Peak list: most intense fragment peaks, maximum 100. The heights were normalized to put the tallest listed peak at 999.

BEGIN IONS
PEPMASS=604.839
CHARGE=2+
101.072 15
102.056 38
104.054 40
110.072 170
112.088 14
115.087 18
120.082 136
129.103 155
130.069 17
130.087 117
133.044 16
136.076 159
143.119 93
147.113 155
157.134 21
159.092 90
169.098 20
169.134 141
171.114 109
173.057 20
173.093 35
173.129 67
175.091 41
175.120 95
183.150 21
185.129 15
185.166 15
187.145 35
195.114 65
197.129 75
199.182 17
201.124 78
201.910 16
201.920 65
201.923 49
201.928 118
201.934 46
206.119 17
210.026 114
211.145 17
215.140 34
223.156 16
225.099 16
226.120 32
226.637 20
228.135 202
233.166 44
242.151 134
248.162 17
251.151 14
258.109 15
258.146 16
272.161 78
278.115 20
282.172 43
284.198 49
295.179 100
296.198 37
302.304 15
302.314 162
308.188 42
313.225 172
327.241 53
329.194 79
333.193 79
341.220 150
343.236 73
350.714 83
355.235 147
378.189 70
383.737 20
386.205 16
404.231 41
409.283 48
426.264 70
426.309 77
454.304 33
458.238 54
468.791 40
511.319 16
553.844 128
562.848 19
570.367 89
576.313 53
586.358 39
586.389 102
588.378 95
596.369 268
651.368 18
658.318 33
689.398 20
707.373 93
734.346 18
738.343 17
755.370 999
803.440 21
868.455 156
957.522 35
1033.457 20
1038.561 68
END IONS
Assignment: VAGLLPAEEPGR
ID confidence: 99%
PTMs: none
Bonds covered: 8 of 11
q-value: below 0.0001
Observed mass: 1207.663 Da
Order not shown by the fragments: V1-A2, A7-E8, P10-G11
Fragment ions:
mz,ion
755.370,y7
228.135,b3
313.225,a4
868.455,y8
341.220,b4
355.235,int. AGLL
242.151,int. AGL
171.114,b2
175.120,y1
143.119,a2
329.194,y3
426.309,a5
378.189,y7(2+)
1038.561,y10
458.238,y4
284.198,int. GLL
102.056,imm(E)
454.304,b5
658.318,y6
738.343,y7-NH3
112.088,imm(R-NH3)

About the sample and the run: Source species: Bos taurus. Recorded for this sample: material: in vitro matured oocytes (pool of 200). Enzymatic digestion was performed using trypsin. What were the spectra measured on? Q Exactive.